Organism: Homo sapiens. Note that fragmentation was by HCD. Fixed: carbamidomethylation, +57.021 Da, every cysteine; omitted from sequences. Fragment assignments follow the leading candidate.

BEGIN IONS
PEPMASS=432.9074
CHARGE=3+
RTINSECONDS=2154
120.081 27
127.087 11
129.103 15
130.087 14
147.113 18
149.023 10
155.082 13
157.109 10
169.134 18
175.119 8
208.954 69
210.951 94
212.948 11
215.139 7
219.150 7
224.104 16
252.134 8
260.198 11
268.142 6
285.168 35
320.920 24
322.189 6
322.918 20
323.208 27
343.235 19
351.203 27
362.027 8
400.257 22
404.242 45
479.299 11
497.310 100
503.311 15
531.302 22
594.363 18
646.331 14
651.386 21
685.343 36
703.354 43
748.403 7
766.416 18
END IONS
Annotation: 120.081 immonium F; 127.087 internal GP-CO; 129.103 y_1-H2O; 130.087 y_1-NH3; 147.113 y_1; 155.082 internal GP; 252.134 internal GPP; 268.142 b_2-NH3; 285.168 b_2; 343.235 y_3; 351.203 internal PGPV; 400.257 y_4; 404.242 a_3; 497.310 y_5; 503.311 a_4; 531.302 b_4; 594.363 y_6; 646.331 b_5; 651.386 y_7; 685.343 b_6-H2O; 703.354 b_6; 748.403 y_8-H2O; 766.416 y_8
Sequence: RQFVDGPPGPVK, near certain, 99%
Formula: C59H93N17O16; Bond coverage: 8 of 11; Source protein: Rac GTPase-activating protein 1 (RACGAP1, Q9H0H5); Position in protein: 188-199; Observed mass: 1295.700 Da; Residues the ladder does not order: R1-Q2, F3-V4, P10-V11